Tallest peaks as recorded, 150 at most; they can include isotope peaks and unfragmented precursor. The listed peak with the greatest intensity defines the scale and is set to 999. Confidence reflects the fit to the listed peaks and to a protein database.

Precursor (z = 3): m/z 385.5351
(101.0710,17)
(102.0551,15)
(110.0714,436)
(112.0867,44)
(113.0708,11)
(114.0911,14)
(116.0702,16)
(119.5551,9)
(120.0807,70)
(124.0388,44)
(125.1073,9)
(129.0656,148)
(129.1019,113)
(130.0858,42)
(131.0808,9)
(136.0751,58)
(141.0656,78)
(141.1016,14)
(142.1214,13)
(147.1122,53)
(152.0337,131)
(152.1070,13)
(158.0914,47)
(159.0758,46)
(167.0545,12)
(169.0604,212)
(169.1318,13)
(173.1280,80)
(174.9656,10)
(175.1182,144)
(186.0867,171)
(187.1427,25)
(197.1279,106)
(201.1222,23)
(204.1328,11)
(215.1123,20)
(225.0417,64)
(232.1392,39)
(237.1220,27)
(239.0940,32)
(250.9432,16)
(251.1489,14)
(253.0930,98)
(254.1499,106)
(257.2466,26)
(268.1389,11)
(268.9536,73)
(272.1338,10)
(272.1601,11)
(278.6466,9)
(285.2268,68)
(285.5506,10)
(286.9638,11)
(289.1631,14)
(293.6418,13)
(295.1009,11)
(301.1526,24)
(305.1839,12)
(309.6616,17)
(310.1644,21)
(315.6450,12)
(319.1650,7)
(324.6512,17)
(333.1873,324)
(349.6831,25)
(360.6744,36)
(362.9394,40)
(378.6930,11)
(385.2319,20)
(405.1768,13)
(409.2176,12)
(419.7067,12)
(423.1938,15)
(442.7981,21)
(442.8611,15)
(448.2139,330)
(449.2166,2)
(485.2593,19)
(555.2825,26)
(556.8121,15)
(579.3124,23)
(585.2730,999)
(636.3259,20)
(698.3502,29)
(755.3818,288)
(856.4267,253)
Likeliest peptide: GQLTGLHDTGR
Confidence: 0.99
Molecular formula: C47H79N17O17
Error: -0.4 ppm
Bond coverage: 9 of 10
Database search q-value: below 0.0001
Residues the ladder does not order: G1-Q2
Peaks accounted for:
| m/z | ion |
|---|---|
| 101.0710 | Imm-Q |
| 110.0714 | Imm-H |
| 112.0867 | Imm-R-NH3 |
| 131.0808 | internal TG-CO |
| 141.0656 | internal TG-H2O |
| 158.0914 | a2 |
| 159.0758 | internal TG |
| 169.0604 | b2-NH3 |
| 175.1182 | y1 |
| 186.0867 | b2 |
| 215.1123 | y2-NH3 |
| 232.1392 | y2 |
| 251.1489 | internal LH |
| 253.0930 | internal HD |
| 254.1499 | internal LTG-H2O |
| 272.1601 | internal LTG |
| 333.1873 | y3 |
| 349.6831 | y6++ |
| 409.2176 | internal TGLH |
| 419.7067 | y8-H2O++ |
| 448.2139 | y4 |
| 449.2166 | y4 iso1 |
| 485.2593 | y9++ |
| 585.2730 | y5 |
| 698.3502 | y6 |
| 755.3818 | y7 |
| 856.4267 | y8 |

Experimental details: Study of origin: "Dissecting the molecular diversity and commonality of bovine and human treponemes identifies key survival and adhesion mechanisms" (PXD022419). Recorded for this sample: material: cell pellet. The protein sample was treated with trypsin for digestion. The instrument in this experiment was Q Exactive.